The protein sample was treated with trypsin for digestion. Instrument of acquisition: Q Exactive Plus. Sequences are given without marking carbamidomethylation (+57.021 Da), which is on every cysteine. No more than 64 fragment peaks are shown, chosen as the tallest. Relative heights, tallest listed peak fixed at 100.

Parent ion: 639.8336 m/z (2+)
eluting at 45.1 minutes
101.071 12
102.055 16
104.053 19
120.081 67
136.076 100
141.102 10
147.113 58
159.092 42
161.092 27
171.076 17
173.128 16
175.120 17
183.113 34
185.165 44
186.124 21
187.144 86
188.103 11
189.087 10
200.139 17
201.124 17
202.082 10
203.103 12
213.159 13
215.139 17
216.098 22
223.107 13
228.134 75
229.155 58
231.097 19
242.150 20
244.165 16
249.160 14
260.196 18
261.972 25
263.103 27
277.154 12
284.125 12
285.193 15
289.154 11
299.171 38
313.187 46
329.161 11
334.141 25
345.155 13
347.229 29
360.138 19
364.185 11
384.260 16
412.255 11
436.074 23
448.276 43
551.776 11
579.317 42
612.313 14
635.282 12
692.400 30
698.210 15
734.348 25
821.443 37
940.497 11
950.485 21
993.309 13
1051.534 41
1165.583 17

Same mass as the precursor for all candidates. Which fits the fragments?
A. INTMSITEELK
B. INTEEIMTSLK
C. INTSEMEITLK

The peptide is INTEEIMTSLK (B). Match counts for b and y ions: 6 for A, 11 for B and 6 for C.

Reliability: very high
Explained peaks:
E immonium: 102.055
M immonium: 104.053
y1: 147.113
a2: 200.139
b2: 228.134
y2: 260.196
y3: 347.229
int. TEE: 360.138
y4: 448.276
y5: 579.317
y6: 692.400
y7: 821.443
y8: 950.485
y9: 1051.534
y10: 1165.583